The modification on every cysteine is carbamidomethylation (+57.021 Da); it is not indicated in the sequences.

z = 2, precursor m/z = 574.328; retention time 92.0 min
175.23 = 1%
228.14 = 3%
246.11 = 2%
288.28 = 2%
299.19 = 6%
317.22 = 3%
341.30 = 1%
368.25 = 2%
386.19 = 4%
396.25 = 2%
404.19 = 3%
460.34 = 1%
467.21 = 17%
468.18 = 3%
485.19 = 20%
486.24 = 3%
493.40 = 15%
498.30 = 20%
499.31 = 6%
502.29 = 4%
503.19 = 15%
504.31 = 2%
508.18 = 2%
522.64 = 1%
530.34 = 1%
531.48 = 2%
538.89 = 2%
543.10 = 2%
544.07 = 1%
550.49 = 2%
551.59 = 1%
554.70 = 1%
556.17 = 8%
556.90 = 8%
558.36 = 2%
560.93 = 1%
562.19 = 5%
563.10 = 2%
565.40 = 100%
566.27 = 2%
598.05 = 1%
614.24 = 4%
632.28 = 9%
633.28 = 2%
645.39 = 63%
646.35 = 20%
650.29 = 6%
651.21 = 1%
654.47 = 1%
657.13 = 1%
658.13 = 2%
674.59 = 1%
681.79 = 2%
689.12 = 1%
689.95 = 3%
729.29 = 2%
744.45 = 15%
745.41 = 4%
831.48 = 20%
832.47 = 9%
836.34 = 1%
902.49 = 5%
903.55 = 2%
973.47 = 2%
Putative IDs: {"SGTASVFPILR": "99%"}
PTMs: none; Chemical formula: C52H86N14O15; Monoisotopic mass: 1146.6397 Da; Matched intensity: 78%; Bond coverage: 7 of 10
What each peak is: {"498.30": "y4", "645.39": "y5", "744.45": "y6", "831.48": "y7", "902.49": "y8", "502.29": "y9++", "317.22": "b4", "404.19": "b5", "503.19": "b6", "650.29": "b7", "973.47": "b10", "493.40": "y9-H2O++", "228.14": "b3-H2O", "299.19": "b4-H2O", "386.19": "b5-H2O", "485.19": "b6-H2O", "632.28": "b7-H2O", "565.40": "p-H2O++", "499.31": "y4 M+1", "504.31": "b6 M+1", "633.28": "b7-H2O M+1", "646.35": "y5 M+1", "651.21": "b7 M+1", "745.41": "y6 M+1", "832.47": "y7 M+1", "903.55": "y8 M+1"}

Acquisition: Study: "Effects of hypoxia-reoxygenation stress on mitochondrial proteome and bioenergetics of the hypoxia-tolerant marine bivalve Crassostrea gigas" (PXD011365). Sample source (organism): Magallana gigas. Experimental condition: material: gill mitochondria; extract: phosphoprotein-enriched mitochondrial proteins. Digestion enzyme: trypsin. Fragmentation used: CID. Fragment masses are of low resolution, good to about 0.5 m/z.